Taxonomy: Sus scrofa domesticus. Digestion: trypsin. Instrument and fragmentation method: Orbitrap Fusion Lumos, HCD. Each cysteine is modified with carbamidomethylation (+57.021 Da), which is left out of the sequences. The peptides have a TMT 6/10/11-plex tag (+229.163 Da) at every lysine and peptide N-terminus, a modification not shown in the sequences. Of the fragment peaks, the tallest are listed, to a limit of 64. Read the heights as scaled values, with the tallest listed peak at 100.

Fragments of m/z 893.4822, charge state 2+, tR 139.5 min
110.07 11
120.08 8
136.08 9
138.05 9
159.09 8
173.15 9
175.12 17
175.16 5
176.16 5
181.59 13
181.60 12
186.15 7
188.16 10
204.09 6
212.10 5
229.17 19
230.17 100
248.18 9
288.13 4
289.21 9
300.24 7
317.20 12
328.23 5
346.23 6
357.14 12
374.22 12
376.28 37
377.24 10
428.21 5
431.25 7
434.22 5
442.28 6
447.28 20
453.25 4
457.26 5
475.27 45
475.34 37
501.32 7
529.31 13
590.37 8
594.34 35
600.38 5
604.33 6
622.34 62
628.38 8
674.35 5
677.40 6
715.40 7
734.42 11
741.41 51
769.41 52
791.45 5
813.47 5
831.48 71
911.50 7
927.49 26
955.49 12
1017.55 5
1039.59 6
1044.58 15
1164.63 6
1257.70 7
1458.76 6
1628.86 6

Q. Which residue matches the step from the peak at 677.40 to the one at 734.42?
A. The gap equals 57.02 and corresponds to glycine (G), which has a residue mass of 57.02.

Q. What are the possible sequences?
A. SGTFFWPGSDVK (confidence 99%)

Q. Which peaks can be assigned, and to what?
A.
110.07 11 unknown
120.08 8 F immonium
136.08 9 unknown
138.05 9 unknown
159.09 8 W immonium
173.15 9 unknown
175.12 17 unknown
175.16 5 unknown
176.16 5 unknown
181.59 13 unknown
181.60 12 unknown
186.15 7 unknown
188.16 10 unknown
204.09 6 unknown
212.10 5 unknown
229.17 19 unknown
230.17 100 whole tag
248.18 9 unknown
288.13 4 unknown
289.21 9 a1
300.24 7 unknown
317.20 12 b1
328.23 5 unknown
346.23 6 a2
357.14 12 PGSD internal
374.22 12 b2
376.28 37 y1
377.24 10 unknown
428.21 5 unknown
431.25 7 unknown
434.22 5 unknown
442.28 6 unknown
447.28 20 a3
453.25 4 unknown
457.26 5 b3-H2O
475.27 45 b3
475.34 37 y2
501.32 7 unknown
529.31 13 unknown
590.37 8 y3
594.34 35 a4
600.38 5 unknown
604.33 6 b4-H2O
622.34 62 b4
628.38 8 unknown
674.35 5 unknown
677.40 6 y4
715.40 7 unknown
734.42 11 y5
741.41 51 a5
769.41 52 b5
791.45 5 unknown
813.47 5 y6-H2O
831.48 71 y6
911.50 7 unknown
927.49 26 a6
955.49 12 b6
1017.55 5 y7
1039.59 6 unknown
1044.58 15 unknown
1164.63 6 y8
1257.70 7 unknown
1458.76 6 unknown
1628.86 6 unknown